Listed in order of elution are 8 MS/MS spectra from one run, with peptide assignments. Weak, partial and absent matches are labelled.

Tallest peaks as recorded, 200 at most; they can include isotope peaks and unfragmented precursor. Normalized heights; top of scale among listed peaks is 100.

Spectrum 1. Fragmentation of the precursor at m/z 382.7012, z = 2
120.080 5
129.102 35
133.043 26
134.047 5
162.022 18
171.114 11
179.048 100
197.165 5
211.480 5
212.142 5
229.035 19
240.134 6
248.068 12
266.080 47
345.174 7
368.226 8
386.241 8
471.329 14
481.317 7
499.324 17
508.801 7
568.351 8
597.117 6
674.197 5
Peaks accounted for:
y1 179.048
y2 266.080
b4 386.241
b5 499.324
y2-H2O 248.068
b4-H2O 368.226
b5-H2O 481.317
b6-H2O 568.351
a5 471.329
internal LG 171.114
internal GSIS 345.174
imm. C(cam) 133.043
imm. C(cam) 13C 134.047
Best hit: KLGSISC[Carbamidomethyl]
Posterior probability: 98%
Also possible: none found
Mods: carbamidomethylation on C7 | Chemical formula: C31H57N9O11S | Precursor mass error: -2.6 ppm | Precursor neutral mass: 763.388 Da | Order taken from the database: K1-S4

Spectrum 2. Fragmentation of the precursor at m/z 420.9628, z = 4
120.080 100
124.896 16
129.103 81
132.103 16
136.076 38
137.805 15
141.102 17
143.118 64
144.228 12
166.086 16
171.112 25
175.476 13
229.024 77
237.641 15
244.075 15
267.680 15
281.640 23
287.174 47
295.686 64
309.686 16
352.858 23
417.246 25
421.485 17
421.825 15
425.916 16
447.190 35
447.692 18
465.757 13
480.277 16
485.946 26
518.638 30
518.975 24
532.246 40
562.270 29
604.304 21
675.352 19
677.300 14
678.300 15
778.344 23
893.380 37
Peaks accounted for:
y4 562.270
y4^2 281.640
y5 677.300
y6 778.344
y7 893.380
y7^2 447.190
y9^2 532.246
b2^2 129.103
b5^2 309.686
internal GL-CO 143.118
internal GL 171.112
imm. F 120.080
imm. Y 136.076
y7^2 13C 447.692
Best hit: KKDFVGLDTDSRHY
Posterior probability: 90%
Also possible: none found
Mods: none | Chemical formula: C74H113N21O24 | Precursor mass error: -2.8 ppm | Precursor neutral mass: 1679.822 Da | Order taken from the database: D3-V5, G6-L7, S11-Y14

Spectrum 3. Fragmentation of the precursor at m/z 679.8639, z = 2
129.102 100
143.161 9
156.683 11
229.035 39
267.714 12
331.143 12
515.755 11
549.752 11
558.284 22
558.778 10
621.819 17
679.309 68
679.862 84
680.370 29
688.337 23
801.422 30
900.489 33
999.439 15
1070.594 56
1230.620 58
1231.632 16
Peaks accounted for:
y7 688.337
y8 801.422
y9 900.489
y11 1070.594
y12 1230.620
parent^2 679.862
internal C[Carbamidomethyl]GL 331.143
parent^2 13C 680.370
y12 13C 1231.632
Best hit: KC[Carbamidomethyl]GLVIGRGGENV
Posterior probability: 90%
Also possible: none found
Mods: carbamidomethylation on C2 | Chemical formula: C56H99N19O18S | Precursor mass error: -0.3 ppm | Precursor neutral mass: 1357.713 Da | Order taken from the database: G3-L4, G7-V13

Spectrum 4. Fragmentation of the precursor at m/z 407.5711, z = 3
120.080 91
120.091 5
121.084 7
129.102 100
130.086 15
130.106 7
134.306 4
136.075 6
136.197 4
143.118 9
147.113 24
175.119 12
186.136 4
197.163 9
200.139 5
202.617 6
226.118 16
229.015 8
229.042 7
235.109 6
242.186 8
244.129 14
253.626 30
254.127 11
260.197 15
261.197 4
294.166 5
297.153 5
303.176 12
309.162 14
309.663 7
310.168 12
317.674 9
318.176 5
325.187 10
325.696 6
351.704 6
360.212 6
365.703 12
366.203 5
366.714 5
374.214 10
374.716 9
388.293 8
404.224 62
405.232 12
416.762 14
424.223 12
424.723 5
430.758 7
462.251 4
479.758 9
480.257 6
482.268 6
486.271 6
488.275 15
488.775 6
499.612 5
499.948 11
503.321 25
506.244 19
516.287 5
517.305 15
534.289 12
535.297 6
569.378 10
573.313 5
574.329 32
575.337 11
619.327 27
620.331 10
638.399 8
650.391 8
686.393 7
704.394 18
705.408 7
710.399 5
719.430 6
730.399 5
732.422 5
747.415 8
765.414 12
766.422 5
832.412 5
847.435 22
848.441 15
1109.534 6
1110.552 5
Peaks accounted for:
y1 175.119
y2 303.176
y3 404.224
y3^2 202.617
y4 517.305
y5 574.329
b4 534.289
b6 704.394
b4-H2O 516.287
b6-H2O 686.393
imm. Y 136.075
b4 13C 535.297
y5 13C 575.337
Best hit: KYLELGITQR
Posterior probability: 99%
Also possible: none found
Mods: none | Chemical formula: C55H93N15O16 | Precursor mass error: -0.8 ppm | Precursor neutral mass: 1219.691 Da | Order taken from the database: K1-E4

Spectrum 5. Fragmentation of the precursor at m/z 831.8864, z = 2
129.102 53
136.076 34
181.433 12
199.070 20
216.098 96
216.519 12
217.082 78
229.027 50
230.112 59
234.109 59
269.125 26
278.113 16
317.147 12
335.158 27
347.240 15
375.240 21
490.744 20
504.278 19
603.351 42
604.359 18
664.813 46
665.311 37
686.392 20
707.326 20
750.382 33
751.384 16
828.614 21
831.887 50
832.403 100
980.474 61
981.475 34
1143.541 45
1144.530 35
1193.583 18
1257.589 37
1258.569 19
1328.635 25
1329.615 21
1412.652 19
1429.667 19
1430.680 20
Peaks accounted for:
y2 234.109
y3 335.158
b3 375.240
b4 504.278
b5 603.351
b6 750.382
b8 980.474
b8^2 490.744
b9 1143.541
b10 1257.589
b11 1328.635
b11^2 664.813
b12 1429.667
y2-H2O 216.098
y2-NH3 217.082
y3-H2O 317.147
b6-CH4SO 686.392
b10-CH4SO 1193.583
b12-NH3 1412.652
a3 347.240
parent^2 831.887
internal TQ 230.112
internal YN 278.113
imm. Y 136.076
b5 13C 604.359
b11^2 13C 665.311
b6 13C 751.384
b8 13C 981.475
b12 13C 1430.680
Best hit: KFVEVM[Oxidation]TEYNATQS
Posterior probability: 99%
Also possible: none found
Mods: oxidation on M6 | Chemical formula: C72H111N17O26S | Precursor mass error: -1.5 ppm | Precursor neutral mass: 1661.758 Da | Order taken from the database: K1-V3, T7-E8, Q13-S14

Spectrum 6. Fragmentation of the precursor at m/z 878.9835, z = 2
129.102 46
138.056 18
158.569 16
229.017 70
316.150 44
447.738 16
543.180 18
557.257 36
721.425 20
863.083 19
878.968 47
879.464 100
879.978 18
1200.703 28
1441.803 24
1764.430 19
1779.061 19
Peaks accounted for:
y3 316.150
y6 557.257
b10 1200.703
b13 1441.803
b13^2 721.425
Best hit: KLGQYIRLVEPGSPAE
Posterior probability: 60%
Also possible: none found
Precursor neutral mass: 1755.952 Da

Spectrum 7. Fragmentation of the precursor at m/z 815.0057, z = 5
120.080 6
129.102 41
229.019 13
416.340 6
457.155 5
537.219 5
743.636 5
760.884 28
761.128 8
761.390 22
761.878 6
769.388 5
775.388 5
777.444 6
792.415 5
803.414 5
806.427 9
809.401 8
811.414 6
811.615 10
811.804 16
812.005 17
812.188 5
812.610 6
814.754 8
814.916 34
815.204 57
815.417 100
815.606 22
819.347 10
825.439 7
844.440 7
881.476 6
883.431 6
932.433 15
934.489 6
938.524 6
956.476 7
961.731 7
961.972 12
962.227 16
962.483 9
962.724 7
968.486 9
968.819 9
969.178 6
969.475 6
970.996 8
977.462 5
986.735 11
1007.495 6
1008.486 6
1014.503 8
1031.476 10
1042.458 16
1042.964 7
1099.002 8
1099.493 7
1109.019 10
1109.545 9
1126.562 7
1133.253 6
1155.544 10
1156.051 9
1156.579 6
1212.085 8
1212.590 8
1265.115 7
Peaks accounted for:
y7 819.347
y8 932.433
y14^2 760.884
y16^2 881.476
b18^2 1042.458
b19^2 1099.002
b20^2 1155.544
b21^2 1212.085
b23^3 883.431
b26^3 968.486
parent-H2O^5 811.414
parent-NH3^5 811.615
y14^2 13C 761.390
b26^3 13C 968.819
b18^2 13C 1042.964
b20^2 13C 1156.051
b21^2 13C 1212.590
Best hit: KGSYMEVEDNRSQVETDDLILKPGVVHVIDVDRGEE
Posterior probability: 90%
Also possible: none found
Mods: none | Chemical formula: C173H280N48O63S | Precursor mass error: +0.5 ppm | Precursor neutral mass: 4069.992 Da | Order taken from the database: K1-D18, G24-V26, H27-V28, D30-E36

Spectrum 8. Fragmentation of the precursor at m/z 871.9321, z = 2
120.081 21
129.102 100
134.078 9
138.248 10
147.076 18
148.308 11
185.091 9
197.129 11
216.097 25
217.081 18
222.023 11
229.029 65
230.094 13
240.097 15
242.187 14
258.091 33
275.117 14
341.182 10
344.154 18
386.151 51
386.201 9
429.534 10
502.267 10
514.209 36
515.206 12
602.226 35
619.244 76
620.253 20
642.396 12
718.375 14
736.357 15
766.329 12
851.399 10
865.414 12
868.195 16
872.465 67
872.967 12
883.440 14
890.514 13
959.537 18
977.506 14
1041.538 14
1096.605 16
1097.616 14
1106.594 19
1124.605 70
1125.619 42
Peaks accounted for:
y5 619.244
y6 766.329
b2 242.187
b6 642.396
b8 890.514
b10 1124.605
y2-H2O 216.097
y2-NH3 217.081
y3-H2O 344.154
y5-NH3 602.226
b9-H2O 959.537
b10-H2O 1106.594
internal PC[Carbamidomethyl]Q 386.151
internal PVGFT 502.267
internal PC[Carbamidomethyl]QQ 514.209
imm. F 120.081
y5 13C 620.253
Best hit: KLPVGFTFSFPC[Carbamidomethyl]QQS
Posterior probability: 90%
Also possible: none found
Mods: carbamidomethylation on C12 | Chemical formula: C81H119N19O22S | Precursor mass error: -0.1 ppm | Precursor neutral mass: 1741.850 Da | Order taken from the database: K1-L2, P3-F6, T7-F8, P11-S15

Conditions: Sample source (organism): Homo sapiens. Experimental condition: material: frontal cortex; clinical group: Alzheimer's disease. Enzyme used for proteolysis: Lys-N. The instrument was Orbitrap Eclipse, and the fragmentation method was HCD.